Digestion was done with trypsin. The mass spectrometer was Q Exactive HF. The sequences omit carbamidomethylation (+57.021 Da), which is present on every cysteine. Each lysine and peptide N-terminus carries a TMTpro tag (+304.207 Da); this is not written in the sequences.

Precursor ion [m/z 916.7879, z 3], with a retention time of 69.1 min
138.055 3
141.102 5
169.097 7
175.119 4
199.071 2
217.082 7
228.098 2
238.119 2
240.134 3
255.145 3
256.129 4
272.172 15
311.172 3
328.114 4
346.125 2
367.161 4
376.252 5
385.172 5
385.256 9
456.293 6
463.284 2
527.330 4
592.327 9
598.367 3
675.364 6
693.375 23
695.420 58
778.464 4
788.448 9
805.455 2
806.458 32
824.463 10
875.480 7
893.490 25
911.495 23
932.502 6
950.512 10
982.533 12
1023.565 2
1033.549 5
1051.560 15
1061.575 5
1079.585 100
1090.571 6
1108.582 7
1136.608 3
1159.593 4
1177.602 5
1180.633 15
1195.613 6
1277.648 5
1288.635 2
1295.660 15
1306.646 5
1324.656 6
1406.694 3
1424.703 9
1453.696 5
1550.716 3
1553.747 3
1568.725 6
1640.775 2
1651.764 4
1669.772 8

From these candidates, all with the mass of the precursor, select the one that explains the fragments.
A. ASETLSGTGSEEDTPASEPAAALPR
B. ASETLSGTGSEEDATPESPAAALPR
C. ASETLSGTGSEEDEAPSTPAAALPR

Choice A (ASETLSGTGSEEDTPASEPAAALPR). Totals of matched b and y ions: 30 for A, 26 for B and 25 for C.

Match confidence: 99%
Fragment ions:
141.10 → int. PA-CO
169.10 → int. PA
175.12 → y1
199.07 → int. SE-H2O
217.08 → int. SE
238.12 → int. PAS-H2O
240.13 → int. PAA
255.15 → y2-NH3
256.13 → int. PAS
272.17 → y2
311.17 → int. PAAA
328.11 → int. SEE-H2O
346.13 → int. SEE
376.25 → b1
385.17 → int. DTPA
385.26 → y3
456.29 → y4
463.28 → b2
527.33 → y5
592.33 → b3
598.37 → y6
675.36 → b4-H2O
693.38 → b4
695.42 → y7
778.46 → a5
788.45 → b5-H2O
806.46 → b5
824.46 → y8
875.48 → b6-H2O
893.49 → b6
911.50 → y9
932.50 → b7-H2O
950.51 → b7
982.53 → y10
1023.57 → a8
1033.55 → b8-H2O
1051.56 → b8
1061.58 → y11-H2O
1079.59 → y11
1090.57 → b9-H2O
1108.58 → b9
1177.60 → b10-H2O
1180.63 → y12
1195.61 → b10
1277.65 → y13-H2O
1295.66 → y13
1306.65 → b11-H2O
1324.66 → b11
1406.69 → y14-H2O
1424.70 → y14
1453.70 → b12
1550.72 → b13-H2O
1553.75 → y15
1568.73 → b13
1640.78 → y16
1651.76 → b14-H2O
1669.77 → b14